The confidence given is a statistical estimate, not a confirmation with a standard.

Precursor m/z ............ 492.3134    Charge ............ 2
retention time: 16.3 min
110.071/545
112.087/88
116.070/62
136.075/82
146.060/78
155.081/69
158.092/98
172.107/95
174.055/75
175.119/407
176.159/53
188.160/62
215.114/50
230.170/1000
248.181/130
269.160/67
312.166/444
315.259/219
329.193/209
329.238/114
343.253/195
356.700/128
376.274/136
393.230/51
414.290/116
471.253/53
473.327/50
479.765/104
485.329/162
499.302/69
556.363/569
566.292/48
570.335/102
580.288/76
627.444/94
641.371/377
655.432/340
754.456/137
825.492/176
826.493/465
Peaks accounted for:
mz,ion
112.09,Imm-R-NH3
155.08,internal PG
158.09,y1-NH3
175.12,y1
215.11,y2-NH3
230.17,whole tag
312.17,y3-NH3
315.26,a1
329.19,y3
343.25,b1
414.29,b2
485.33,b3
499.30,y5
556.36,b4
570.34,y6
641.37,y7
655.43,b5
Best hit: [TMT6plex]-IAAAVPGR 99%
Modifications: a TMT 6/10/11-plex tag on the N-terminus
Theoretical neutral mass: 982.6127 Da
Precursor error: -0.4 ppm
Share of listed intensity explained: 61%
Bond coverage: 6 of 7
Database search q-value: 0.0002
Protein's organism: Gallus gallus
Residues the ladder does not order: P6-G7

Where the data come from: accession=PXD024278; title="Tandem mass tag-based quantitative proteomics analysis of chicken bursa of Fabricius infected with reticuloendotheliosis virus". Organism of origin: Gallus gallus. Sample conditions: strain: specific-pathogen-free chicken; material: bursa of Fabricius; fraction: 5. Protease: trypsin. Instrument: Q Exactive Plus (fragmentation by HCD).